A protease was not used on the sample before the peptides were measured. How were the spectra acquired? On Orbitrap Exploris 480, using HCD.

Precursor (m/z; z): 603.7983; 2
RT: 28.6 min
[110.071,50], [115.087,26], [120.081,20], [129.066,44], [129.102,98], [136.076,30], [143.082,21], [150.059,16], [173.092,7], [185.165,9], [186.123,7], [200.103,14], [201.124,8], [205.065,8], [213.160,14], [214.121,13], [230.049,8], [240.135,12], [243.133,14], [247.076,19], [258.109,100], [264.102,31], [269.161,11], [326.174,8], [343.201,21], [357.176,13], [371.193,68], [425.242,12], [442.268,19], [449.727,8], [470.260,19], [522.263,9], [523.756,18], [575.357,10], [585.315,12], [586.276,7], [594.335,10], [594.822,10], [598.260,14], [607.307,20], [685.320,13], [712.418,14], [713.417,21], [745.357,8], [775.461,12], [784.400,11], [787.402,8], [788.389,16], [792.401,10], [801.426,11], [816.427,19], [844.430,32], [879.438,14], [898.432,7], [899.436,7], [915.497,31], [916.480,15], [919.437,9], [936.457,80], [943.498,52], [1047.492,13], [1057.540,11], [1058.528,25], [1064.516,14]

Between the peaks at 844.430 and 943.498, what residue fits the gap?
The difference is 99.068, which corresponds to valine (V), residue mass 99.068.

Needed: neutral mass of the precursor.
With 1.00728 as the proton mass, (m/z − 1.00728) × 2 = 1205.582 Da.

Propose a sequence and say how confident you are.
- AAQGSSRSVVNM [high, 99%]

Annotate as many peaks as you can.
a2 = 115.087; b2 = 143.082; y1 = 150.059; y2-NH3 = 247.076; y2 = 264.102; y10-H2O++ = 523.756; b8 = 745.357; y7 = 792.401; b9 = 844.430; y8 = 879.438; a10 = 915.497; y9-NH3 = 919.437; y9 = 936.457; b10 = 943.498; y10-NH3 = 1047.492; b11 = 1057.540; y10 = 1064.516